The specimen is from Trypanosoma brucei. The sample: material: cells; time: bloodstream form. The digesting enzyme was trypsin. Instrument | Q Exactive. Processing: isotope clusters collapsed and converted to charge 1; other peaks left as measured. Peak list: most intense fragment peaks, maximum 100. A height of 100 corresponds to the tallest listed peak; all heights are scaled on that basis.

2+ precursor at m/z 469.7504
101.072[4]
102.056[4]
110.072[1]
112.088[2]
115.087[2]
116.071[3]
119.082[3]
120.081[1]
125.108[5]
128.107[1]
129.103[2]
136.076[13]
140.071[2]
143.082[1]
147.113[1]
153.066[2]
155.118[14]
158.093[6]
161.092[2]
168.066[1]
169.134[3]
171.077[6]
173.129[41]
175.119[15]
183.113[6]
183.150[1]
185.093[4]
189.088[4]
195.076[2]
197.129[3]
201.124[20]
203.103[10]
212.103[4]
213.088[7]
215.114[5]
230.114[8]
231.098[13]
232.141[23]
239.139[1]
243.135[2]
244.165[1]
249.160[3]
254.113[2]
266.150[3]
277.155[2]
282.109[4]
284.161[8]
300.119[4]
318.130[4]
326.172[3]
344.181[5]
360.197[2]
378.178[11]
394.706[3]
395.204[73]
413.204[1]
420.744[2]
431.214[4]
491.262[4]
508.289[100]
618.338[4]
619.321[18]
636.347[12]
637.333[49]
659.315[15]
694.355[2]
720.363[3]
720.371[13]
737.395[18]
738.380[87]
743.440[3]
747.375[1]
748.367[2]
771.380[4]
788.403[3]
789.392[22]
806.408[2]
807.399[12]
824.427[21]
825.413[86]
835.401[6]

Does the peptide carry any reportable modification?
Yes, the peptide is modified: deamidation on Q4.

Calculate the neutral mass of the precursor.
Evaluating 2 × (m/z − 1.00728) gives 937.486 Da.

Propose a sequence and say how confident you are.
LSTQ[Deamidated]LYGR
Assignment confidence: highly likely, 95%

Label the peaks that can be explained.
508.289 y4; 738.380 y6; 825.413 y7; 395.204 y3; 637.333 y5; 173.129 a2; 232.141 y2; 201.124 b2; 175.119 y1; 720.371 y6-H2O; 231.098 internal TQ[Deamidated]; 136.076 imm Y; 807.399 y7-H2O; 378.178 y3-NH3; 203.103 internal TQ[Deamidated]-CO; 284.161 b3-H2O; 213.088 internal TQ[Deamidated]-H2O; 183.113 b2-H2O; 158.093 y1-NH3; 171.077 internal ST-H2O; 215.114 y2-NH3; 344.181 internal TQ[Deamidated]L; 300.119 internal STQ[Deamidated]-H2O; 318.130 internal STQ[Deamidated]; 491.262 y4-NH3; 189.088 internal ST; 431.214 b4; 249.160 internal LY-CO; 326.172 internal TQ[Deamidated]L-H2O; 161.092 internal ST-CO; 277.155 internal LY; 112.088 imm R-NH3; 243.135 internal Q[Deamidated]L

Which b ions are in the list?
b2 and b4.